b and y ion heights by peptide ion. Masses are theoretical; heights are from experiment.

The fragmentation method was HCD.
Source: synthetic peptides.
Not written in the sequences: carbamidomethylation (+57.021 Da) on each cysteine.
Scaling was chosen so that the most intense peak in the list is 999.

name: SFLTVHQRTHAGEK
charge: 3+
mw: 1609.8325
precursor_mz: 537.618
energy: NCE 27
mz_values: [762.408, 732.871, 688.873, 632.331, 581.807, 532.273, 463.744, 449.239, 404.214, 348.192, 333.177, 235.108, 147.113]
intensity_values: [30, 40, 999, 579, 130, 160, 30, 20, 10, 30, 20, 210, 20]
ann: ["y13^2", "b13^2", "y12^2", "y11^2", "y10^2", "y9^2", "y8^2", "b4", "y4", "b3", "y3", "b2", "y1"]

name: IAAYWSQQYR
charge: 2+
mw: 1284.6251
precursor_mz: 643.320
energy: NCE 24
mz_values: [1172.548, 1111.521, 1101.511, 1030.474, 948.457, 867.411, 820.399, 692.340, 681.331, 605.308, 594.299, 586.778, 551.259, 515.741, 466.241, 434.209, 419.229, 338.182, 256.166, 185.128, 175.119]
intensity_values: [160, 20, 519, 460, 20, 999, 10, 20, 779, 110, 150, 60, 180, 130, 100, 120, 170, 100, 500, 480, 70]
ann: ["y9", "b9", "y8", "y7", "b8", "y6", "b7", "b6", "y5", "b5", "y4", "y9^2", "y8^2", "y7^2", "y3", "y6^2", "b4", "y2", "b3", "b2", "y1"]

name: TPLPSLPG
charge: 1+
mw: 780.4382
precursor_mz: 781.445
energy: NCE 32
mz_values: [609.361, 583.345, 496.277, 470.261, 409.245, 312.192, 286.176, 199.108, 173.092]
intensity_values: [649, 100, 430, 999, 180, 639, 230, 320, 739]
ann: ["b6", "y6", "b5", "y5", "b4", "b3", "y3", "b2", "y2"]

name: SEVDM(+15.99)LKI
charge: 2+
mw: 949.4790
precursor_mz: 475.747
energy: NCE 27
mz_values: [863.454, 819.392, 734.412, 691.297, 635.343, 578.213, 520.316, 431.177, 410.199, 373.281, 367.709, 316.150, 260.197, 217.082, 132.102]
intensity_values: [40, 20, 999, 40, 420, 40, 100, 20, 10, 60, 70, 50, 150, 899, 110]
ann: ["y7", "b7", "y6", "b6", "y5", "b5", "y4", "b4", "b7^2", "y3", "y6^2", "b3", "y2", "b2", "y1"]

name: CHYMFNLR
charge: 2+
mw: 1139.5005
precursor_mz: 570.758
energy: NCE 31
mz_values: [980.477, 843.418, 680.355, 592.201, 549.314, 490.742, 461.160, 402.246, 298.097, 288.203, 175.119]
intensity_values: [20, 999, 450, 30, 180, 240, 180, 40, 629, 30, 80]
ann: ["y7", "y6", "y5", "b4", "y4", "y7^2", "b3", "y3", "b2", "y2", "y1"]

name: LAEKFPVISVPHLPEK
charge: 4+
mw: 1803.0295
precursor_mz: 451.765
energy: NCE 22
mz_values: [1019.588, 906.504, 819.472, 785.456, 745.940, 720.404, 686.387, 681.893, 659.880, 623.351, 608.358, 589.334, 564.322, 559.832, 540.643, 510.298, 497.629, 486.292, 477.950, 454.931, 453.756, 449.773, 442.266, 440.255, 410.240, 405.908, 393.231, 373.208, 360.706, 343.697, 340.534, 314.171, 312.179, 295.171, 187.108, 185.128, 147.113]
intensity_values: [20, 80, 30, 150, 20, 410, 50, 100, 20, 30, 190, 140, 999, 90, 500, 859, 90, 70, 10, 40, 350, 40, 60, 30, 100, 280, 160, 150, 579, 529, 120, 20, 20, 30, 40, 280, 60]
ann: ["y9", "y8", "y7", "b7", "y13^2", "y6", "b6", "y12^2", "b12^2", "y5", "y11^2", "b5", "y15^3", "y10^2", "y14^3", "y9^2", "y13^3", "y4", "b13^3", "y12^3", "y8^2", "b8^2", "b4", "b12^3", "y7^2", "y11^3", "b7^2", "y3", "y6^2", "b6^2", "y9^3", "b3", "y5^2", "b5^2", "y3^2", "b2", "y1"]

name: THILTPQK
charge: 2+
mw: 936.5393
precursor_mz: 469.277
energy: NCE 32
mz_values: [699.440, 586.356, 566.330, 473.272, 465.282, 418.753, 372.224, 352.198, 275.171, 239.114, 147.113]
intensity_values: [440, 190, 230, 180, 140, 240, 779, 380, 50, 999, 150]
ann: ["y6", "y5", "b5", "y4", "b4", "y7^2", "y3", "b3", "y2", "b2", "y1"]

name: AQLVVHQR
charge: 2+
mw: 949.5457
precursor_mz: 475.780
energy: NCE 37
mz_values: [751.457, 638.373, 539.305, 440.236, 313.187, 303.178, 270.156, 200.103, 175.119]
intensity_values: [859, 779, 759, 440, 300, 140, 50, 999, 500]
ann: ["y6", "y5", "y4", "y3", "b3", "y2", "y4^2", "b2", "y1"]

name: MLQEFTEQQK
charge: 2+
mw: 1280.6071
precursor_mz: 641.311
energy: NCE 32
mz_values: [1150.574, 1037.490, 909.431, 780.389, 750.349, 649.301, 633.320, 575.791, 532.273, 519.249, 502.233, 455.219, 403.230, 390.698, 373.190, 317.164, 275.171, 245.132, 147.113]
intensity_values: [120, 559, 999, 859, 20, 20, 709, 40, 350, 60, 160, 20, 250, 70, 260, 10, 200, 440, 180]
ann: ["y9", "y8", "y7", "y6", "b6", "b5", "y5", "y9^2", "y4", "y8^2", "b4", "y7^2", "y3", "y6^2", "b3", "y5^2", "y2", "b2", "y1"]

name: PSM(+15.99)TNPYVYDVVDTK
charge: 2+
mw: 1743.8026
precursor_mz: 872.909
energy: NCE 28
mz_values: [1647.757, 1560.725, 1497.657, 1413.690, 1382.630, 1312.642, 1283.561, 1198.599, 1184.493, 1101.546, 1069.466, 938.483, 906.403, 839.415, 824.382, 807.334, 780.866, 676.351, 656.825, 644.271, 599.803, 561.324, 547.218, 462.256, 433.175, 363.187, 332.127, 248.160, 185.092, 147.113]
intensity_values: [20, 20, 50, 140, 20, 160, 30, 999, 60, 100, 30, 150, 100, 380, 40, 60, 30, 160, 20, 30, 60, 190, 500, 210, 220, 290, 210, 460, 80, 80]
ann: ["y14", "y13", "b13", "y12", "b12", "y11", "b11", "y10", "b10", "y9", "b9", "y8", "b8", "y7", "y14^2", "b7", "y13^2", "y6", "y11^2", "b6", "y10^2", "y5", "b5", "y4", "b4", "y3", "b3", "y2", "b2", "y1"]

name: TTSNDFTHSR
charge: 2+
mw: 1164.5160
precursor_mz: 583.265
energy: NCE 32
mz_values: [1064.476, 963.428, 904.380, 876.396, 762.353, 647.326, 532.741, 519.205, 500.258, 482.218, 438.702, 399.210, 381.680, 324.167, 262.151, 203.103]
intensity_values: [50, 999, 10, 360, 290, 420, 250, 40, 340, 430, 110, 220, 30, 20, 190, 300]
ann: ["y9", "y8", "b8", "y7", "y6", "y5", "y9^2", "b5", "y4", "y8^2", "y7^2", "y3", "y6^2", "y5^2", "y2", "b2"]

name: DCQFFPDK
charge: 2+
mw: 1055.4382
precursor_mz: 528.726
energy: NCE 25
mz_values: [781.388, 698.260, 653.329, 551.192, 506.261, 471.213, 404.123, 391.198, 359.193, 276.065, 262.140, 147.113]
intensity_values: [659, 150, 500, 300, 400, 130, 280, 10, 999, 500, 90, 80]
ann: ["y6", "b5", "y5", "b4", "y4", "y7^2", "b3", "y6^2", "y3", "b2", "y2", "y1"]